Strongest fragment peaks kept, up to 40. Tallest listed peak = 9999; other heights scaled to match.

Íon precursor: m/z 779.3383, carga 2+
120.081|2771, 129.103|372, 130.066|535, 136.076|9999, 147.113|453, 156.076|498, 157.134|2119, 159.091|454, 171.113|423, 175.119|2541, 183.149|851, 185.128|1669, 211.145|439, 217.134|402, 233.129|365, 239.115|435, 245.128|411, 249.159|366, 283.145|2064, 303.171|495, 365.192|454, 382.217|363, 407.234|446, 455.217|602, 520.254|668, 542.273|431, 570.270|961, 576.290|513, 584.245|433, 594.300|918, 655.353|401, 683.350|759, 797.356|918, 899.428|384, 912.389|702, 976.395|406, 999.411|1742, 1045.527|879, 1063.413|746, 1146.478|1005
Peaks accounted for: 120.08 [immonium F], 136.08 [immonium Y], 157.13 [a2], 175.12 [y1], 185.13 [b2], 520.25 [y4-CH4SO], 584.25 [y4], 797.36 [y6-CH4SO], 912.39 [y7-CH4SO], 999.41 [y8-CH4SO], 1063.41 [y8], 1146.48 [y9-CH4SO]
Call: ALYFSDNYFM[+15.9949]DR (probable)
Modified residues: oxidation on M10; Formula: C71H96N16O22S; Monoisotopic mass: 1556.6606 Da; Error: +0.9 ppm; Explained intensity: 61%; Cleavages seen: 4 of 11; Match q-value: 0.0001; Residues the ladder does not order: A1-L2, Y3-F4, S5-Y8, F9-D11

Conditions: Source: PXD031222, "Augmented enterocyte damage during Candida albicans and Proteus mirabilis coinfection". The study covers Candida albicans and Proteus mirabilis HI4320. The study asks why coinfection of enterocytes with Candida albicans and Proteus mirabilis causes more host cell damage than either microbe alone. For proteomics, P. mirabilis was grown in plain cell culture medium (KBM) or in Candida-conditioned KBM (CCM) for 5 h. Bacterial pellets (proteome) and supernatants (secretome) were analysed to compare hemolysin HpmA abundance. Sample details: strain: HI4320; medium: KBM cell culture medium; treatment: none (unconditioned medium); time: 5 h. Proteolysis: trypsin. Run on Q Exactive HF.